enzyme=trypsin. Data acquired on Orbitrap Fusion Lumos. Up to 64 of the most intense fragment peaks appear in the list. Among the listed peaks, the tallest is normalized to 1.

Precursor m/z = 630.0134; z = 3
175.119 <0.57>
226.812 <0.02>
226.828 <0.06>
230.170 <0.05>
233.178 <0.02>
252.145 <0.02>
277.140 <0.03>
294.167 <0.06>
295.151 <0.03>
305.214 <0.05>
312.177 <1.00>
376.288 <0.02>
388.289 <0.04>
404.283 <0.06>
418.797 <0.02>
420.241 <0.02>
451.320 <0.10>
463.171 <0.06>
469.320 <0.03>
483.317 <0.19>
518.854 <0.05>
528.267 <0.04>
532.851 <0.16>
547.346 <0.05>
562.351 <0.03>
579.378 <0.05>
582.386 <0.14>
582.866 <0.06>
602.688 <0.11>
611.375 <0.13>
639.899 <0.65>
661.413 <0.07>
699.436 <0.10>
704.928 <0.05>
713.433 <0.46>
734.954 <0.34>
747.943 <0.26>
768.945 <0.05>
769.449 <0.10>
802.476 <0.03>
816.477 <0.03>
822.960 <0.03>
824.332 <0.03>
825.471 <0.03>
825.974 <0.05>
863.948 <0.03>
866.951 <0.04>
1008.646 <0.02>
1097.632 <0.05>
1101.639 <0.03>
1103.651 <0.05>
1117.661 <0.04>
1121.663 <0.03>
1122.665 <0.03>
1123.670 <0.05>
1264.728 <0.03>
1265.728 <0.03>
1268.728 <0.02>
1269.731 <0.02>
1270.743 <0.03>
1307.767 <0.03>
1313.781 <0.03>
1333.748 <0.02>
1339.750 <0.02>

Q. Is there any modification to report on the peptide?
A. Yes, the peptide bears a TMTpro tag on the N-terminus, a TMTpro tag on K2 and trioxidation on C8.

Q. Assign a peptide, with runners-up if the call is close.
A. [+304.2071]-VK[+304.2071]EVVDFC[+47.9847]HR
Conf.: probable, 90%

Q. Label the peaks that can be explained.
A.
| m/z | ion |
|---|---|
| 175.12 | y1 |
| 294.17 | y2-H2O |
| 295.15 | y2-NH3 |
| 305.21 | tag ion |
| 312.18 | y2 |
| 376.29 | a1 |
| 404.28 | b1 |
| 418.80 | b2^2+ |
| 463.17 | y3 |
| 483.32 | b3^2+ |
| 532.85 | b4^2+ |
| 562.35 | int(K[+304.2071]E) |
| 582.39 | b5^2+ |
| 639.90 | b6^2+ |
| 713.43 | b7^2+ |
| 824.33 | y6 |

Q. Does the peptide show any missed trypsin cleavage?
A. 1: after K2.

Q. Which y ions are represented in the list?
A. y1, y2, y3 and y6.